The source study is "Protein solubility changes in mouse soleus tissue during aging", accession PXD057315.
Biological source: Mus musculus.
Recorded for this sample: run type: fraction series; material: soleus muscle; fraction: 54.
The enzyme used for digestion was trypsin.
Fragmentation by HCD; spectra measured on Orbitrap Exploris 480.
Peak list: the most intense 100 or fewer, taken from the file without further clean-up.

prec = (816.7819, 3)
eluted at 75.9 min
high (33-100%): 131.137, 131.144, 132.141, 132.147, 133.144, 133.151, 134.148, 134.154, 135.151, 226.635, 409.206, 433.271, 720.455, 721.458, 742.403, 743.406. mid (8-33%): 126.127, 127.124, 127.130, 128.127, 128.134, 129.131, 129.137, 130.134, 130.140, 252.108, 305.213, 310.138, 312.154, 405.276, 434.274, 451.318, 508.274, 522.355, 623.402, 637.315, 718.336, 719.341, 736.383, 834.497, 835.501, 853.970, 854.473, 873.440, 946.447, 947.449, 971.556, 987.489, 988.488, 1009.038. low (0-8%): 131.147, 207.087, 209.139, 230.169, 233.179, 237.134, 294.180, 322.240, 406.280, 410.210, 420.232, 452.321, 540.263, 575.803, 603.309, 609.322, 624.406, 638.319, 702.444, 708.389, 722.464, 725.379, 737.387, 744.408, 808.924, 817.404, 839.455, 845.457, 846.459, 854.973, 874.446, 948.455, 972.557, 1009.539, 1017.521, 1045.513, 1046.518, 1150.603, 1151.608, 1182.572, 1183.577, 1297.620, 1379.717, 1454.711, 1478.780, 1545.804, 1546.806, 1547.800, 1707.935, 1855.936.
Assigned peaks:
| m/z | ion |
|---|---|
| 451.318 | y1 +K(+304.21) |
| 522.355 | y2 +A |
| 623.402 | y3 +T |
| 720.455 | y4 +P |
| 834.497 | y5 +N |
| 971.556 | y6 +H |
| 853.970 | y13++ |
| 433.271 | b1 +(+304.21)-Q |
| 742.403 | b4 +PPD |
| 839.455 | b5 +P |
| 1150.603 | b8 +PVD |
| 702.444 | y4-H2O |
| 845.457 | y13-NH3++ |
| 725.379 | b4-NH3 |
| 405.276 | a1 |
| 209.139 | int(VH-CO) |
| 237.134 | int(VH) |
| 252.108 | int(HN) |
| 294.180 | int(PPV) |
| 310.138 | int(PPD) |
| 312.154 | int(PVD) |
| 409.206 | int(DPPV) |
| 508.274 | int(PPVDV) |
| 540.263 | int(PVDVE) |
| 603.309 | int(PPDPPV) |
| 637.315 | int(PPVDVE) |
| 305.213 | intact tag |
| 126.127 | reporter ion |
| 127.124 | reporter ion |
| 127.130 | reporter ion |
| 128.127 | reporter ion |
| 128.134 | reporter ion |
| 129.131 | reporter ion |
| 129.137 | reporter ion |
| 130.134 | reporter ion |
| 130.140 | reporter ion |
| 131.137 | reporter ion |
| 131.144 | reporter ion |
| 131.147 | reporter ion |
| 132.141 | reporter ion |
| 132.147 | reporter ion |
| 133.144 | reporter ion |
| 133.151 | reporter ion |
| 134.148 | reporter ion |
| 134.154 | reporter ion |
| 135.151 | reporter ion |
| 406.280 | a1 M+1 |
| 410.210 | int(DPPV) M+1 |
| 434.274 | b1 M+1 |
| 452.321 | y1 M+1 |
| 624.406 | y3 M+1 |
| 638.319 | int(PPVDVE) M+1 |
| 721.458 | y4 M+1 |
| 722.464 | y4 M+2 |
| 743.406 | b4 M+1 |
| 744.408 | b4 M+2 |
| 835.501 | y5 M+1 |
| 854.473 | y13++ M+1 |
| 854.973 | y13++ M+2 |
| 972.557 | y6 M+1 |
| 1151.608 | b8 M+1 |
Likeliest peptide: (+304.21)-QPPDPPVDVEVHNPTAK(+304.21)
Conf.: 0.99
Close rivals: none
Precursor neutral mass: 2447.324 Da
Order not fixed by the main ion series: P2-D4, P6-D8, V9-V11